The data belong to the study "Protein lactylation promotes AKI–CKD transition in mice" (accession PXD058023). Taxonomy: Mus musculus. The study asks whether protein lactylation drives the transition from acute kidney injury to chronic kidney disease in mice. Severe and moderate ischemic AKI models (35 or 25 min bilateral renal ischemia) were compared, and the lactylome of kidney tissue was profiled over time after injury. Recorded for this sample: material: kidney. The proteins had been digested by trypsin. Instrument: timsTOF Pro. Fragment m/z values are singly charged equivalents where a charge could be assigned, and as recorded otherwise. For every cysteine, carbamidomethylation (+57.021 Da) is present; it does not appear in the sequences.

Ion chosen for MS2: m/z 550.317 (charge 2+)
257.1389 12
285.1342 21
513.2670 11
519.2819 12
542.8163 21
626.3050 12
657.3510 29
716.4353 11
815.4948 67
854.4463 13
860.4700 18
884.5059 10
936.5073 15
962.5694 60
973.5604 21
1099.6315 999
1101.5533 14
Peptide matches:
1) HFVQQK[hydroxyisobutyryl]VK, possible
Matched peaks:
257.1389 12 [a2]
285.1342 21 [b2]
513.2670 11 [?]
519.2819 12 [?]
542.8163 21 [?]
626.3050 12 [?]
657.3510 29 [?]
716.4353 11 [y5]
815.4948 67 [y6]
854.4463 13 [b6]
860.4700 18 [?]
884.5059 10 [?]
936.5073 15 [b7-NH3]
962.5694 60 [y7]
973.5604 21 [?]
1099.6315 999 [prec]
1101.5533 14 [?]